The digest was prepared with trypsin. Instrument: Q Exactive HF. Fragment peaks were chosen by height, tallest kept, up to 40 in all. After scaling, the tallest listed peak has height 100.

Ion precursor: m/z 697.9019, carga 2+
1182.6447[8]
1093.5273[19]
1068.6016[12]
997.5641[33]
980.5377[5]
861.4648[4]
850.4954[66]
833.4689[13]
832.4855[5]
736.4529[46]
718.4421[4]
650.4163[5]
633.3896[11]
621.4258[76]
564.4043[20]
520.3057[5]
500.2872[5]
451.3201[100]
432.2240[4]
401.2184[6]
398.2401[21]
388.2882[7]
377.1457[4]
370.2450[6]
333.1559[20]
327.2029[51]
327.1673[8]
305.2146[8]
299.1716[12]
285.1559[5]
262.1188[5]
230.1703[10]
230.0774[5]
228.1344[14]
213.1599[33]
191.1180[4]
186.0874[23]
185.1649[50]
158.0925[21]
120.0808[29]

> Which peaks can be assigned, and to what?
y1 +K[+304.2071] = 451.32; y2 +L = 564.40; y3 +G = 621.43; y4 +D = 736.45; y5 +N = 850.50; y6 +F = 997.56; y7 +A = 1068.60; y8 +N = 1182.64; b2 +VI = 213.16; b3 +N = 327.20; b4 +A = 398.24; y4-H2O = 718.44; y5-H2O = 832.49; y5-NH3 = 833.47; y6-NH3 = 980.54; a2 = 185.16; a4 = 370.25; int NA-CO = 158.09; int NA = 186.09; int IN = 228.13; int ND = 230.08; int FN = 262.12; int INA = 299.17; int NAF = 333.16; int FND = 377.15; immonium F = 120.08; intact tag = 305.21

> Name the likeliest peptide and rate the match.
VINAFNDGLK[+304.2071]
Confidence: 99%
Also possible: none in contention

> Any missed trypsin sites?
Missed cleavages: none.

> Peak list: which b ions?
b2, b3 and b4.

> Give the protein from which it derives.
Hemoglobin subunit beta-2 (P11517), residues 68 to 77; it is shared, with other genes numbering 2.

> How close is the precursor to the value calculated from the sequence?
By calculation the m/z is 697.9018, which means an error of +0.2 ppm.